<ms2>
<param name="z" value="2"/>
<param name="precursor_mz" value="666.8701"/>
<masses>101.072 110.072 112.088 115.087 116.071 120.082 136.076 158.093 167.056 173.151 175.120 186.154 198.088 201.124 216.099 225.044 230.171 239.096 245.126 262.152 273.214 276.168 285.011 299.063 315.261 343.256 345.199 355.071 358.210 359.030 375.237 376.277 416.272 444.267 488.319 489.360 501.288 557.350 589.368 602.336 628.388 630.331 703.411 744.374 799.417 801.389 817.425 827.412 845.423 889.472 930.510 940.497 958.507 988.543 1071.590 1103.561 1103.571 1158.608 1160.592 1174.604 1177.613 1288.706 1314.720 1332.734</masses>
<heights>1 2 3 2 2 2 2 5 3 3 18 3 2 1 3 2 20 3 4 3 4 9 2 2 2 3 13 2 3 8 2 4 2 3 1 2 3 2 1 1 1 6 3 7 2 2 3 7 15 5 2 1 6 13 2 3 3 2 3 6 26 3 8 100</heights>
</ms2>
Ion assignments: 1332.734 [parent], 230.171 [whole tag], 175.120 [y1], 845.423 [b6], 345.199 [b1], 988.543 [y9], 827.412 [b6-H2O], 744.374 [b5], 630.331 [b4], 958.507 [b7], 889.472 [y8], 158.093 [y1-NH3], 245.126 [y2-NH3], 703.411 [y6], 817.425 [a6], 112.088 [R-NH3 immonium], 444.267 [b2], 358.210 [y3-NH3], 262.152 [y2], 501.288 [b3], 416.272 [a2], 1071.590 [b8], 375.237 [y3], 930.510 [a7], 488.319 [y4], 940.497 [b7-H2O], 602.336 [a4], 589.368 [y5]
Call: [TMT6plex]-DVGENTILSR (uncertain) or [TMT6plex]-DVGENTIISR (uncertain)
Neutral mass: 1331.726 Da

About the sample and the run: Taxonomy: Cupriavidus necator H16. The sample: strain: H16; material: cells. Proteins were cut into peptides with trypsin. MS/MS acquired on Q Exactive. These are deconvoluted peaks, so an ion of higher charge, the precursor included, can appear at its 1+ m/z.